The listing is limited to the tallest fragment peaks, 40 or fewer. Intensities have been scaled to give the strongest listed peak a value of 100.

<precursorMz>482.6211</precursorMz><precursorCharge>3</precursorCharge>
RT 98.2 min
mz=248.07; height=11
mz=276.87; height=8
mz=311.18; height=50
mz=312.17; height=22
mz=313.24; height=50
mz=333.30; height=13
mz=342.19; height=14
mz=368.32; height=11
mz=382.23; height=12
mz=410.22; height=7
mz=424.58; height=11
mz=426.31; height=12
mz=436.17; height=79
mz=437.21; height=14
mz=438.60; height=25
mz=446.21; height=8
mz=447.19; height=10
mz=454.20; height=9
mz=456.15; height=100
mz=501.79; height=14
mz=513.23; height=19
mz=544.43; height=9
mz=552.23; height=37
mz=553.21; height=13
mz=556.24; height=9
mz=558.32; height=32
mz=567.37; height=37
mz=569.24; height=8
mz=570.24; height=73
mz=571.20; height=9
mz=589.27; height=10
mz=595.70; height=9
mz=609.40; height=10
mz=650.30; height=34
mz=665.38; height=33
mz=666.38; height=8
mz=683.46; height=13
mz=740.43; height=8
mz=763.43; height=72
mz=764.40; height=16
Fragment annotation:
276.87: y6-H2O^2+
313.24: y3
342.19: y7^2+
382.23: b7^2+
426.31: y4
501.79: b10-H2O^2+
513.23: y5
558.32: b11-H2O^2+
567.37: b11^2+
570.24: y6
571.20: y6 M+1
595.70: b12^2+
650.30: b6
683.46: y7
763.43: b7
764.40: b7 M+1
Plausible peptides:
1) AK(+8)LEEAILGSIGAR(+10): very strong
Modified residues: a heavy SILAC label on K2 and a heavy SILAC label on R14
Precursor mass error: +3.2 ppm
Bonds covered: 7 of 13
Protein: Dedicator of cytokinesis protein 7 (DOCK7, Q96N67)
Neutral mass: 1444.841 Da
Order not shown by the fragments: A1-A6, A13-R14

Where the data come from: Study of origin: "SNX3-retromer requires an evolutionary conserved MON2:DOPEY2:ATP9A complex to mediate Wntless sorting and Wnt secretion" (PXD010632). Origin (species): Homo sapiens. The study identifies interaction partners of the retromer-associated sorting nexin SNX3 in human cells to understand how SNX3-retromer sorts the Wnt chaperone Wntless. GFP, GFP-SNX3 and GFP-SNX12 expressing RPE-1 cells were SILAC-labelled, immunoisolated with GFP traps, pooled and analysed together in one multiplexed LC-MS/MS dataset. Conditions of this sample: strain: RPE-1; material: cell lysate; extract: GFP nanotrap immunoprecipitation; silac channels: GFP (light), GFP-SNX3 (medium), GFP-SNX12 (heavy). Proteolytic enzyme: trypsin. Run on LTQ Orbitrap Velos, fragmented with CID. Expect fragment mass errors of up to 0.5 m/z.